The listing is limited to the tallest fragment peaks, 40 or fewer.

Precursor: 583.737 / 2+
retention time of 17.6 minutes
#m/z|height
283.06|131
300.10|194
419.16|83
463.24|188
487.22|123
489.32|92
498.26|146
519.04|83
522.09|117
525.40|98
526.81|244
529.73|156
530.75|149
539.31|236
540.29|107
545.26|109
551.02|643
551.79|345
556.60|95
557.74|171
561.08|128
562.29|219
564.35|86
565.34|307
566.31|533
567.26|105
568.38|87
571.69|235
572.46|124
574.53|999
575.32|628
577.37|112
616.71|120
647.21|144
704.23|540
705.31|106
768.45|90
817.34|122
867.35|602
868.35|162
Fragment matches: 487.22 is y4; 647.21 is y5; 704.23 is y6; 867.35 is y7; 498.26 is y8++; 526.81 is y9++; 300.10 is b3; 463.24 is b4; 817.34 is b7; 283.06 is b3-NH3; 574.53 is parent-H2O++; 705.31 is y6 13C; 868.35 is y7 13C
Rank 1: NGQYGC[+57.0215]HPYA (near certain)
Mods: carbamidomethylation on C6; Formula: C50H67N15O16S; Theoretical neutral mass: 1165.4611 Da; Explained intensity: 41%; Backbone bonds with an ion: 7 of 9; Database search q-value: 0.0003; Measured neutral mass: 1165.459 Da; Specificity: one end was not made by the enzyme

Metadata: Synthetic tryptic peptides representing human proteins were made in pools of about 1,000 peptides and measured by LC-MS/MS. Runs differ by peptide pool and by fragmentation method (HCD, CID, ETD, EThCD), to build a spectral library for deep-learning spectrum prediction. The sample: run type: standard; material: synthetic tryptic peptide pool. Spectra were recorded on Orbitrap Fusion ETD using CID fragmentation. The fragment scans are low resolution (about ±0.5 m/z). The peptides are synthetic standards.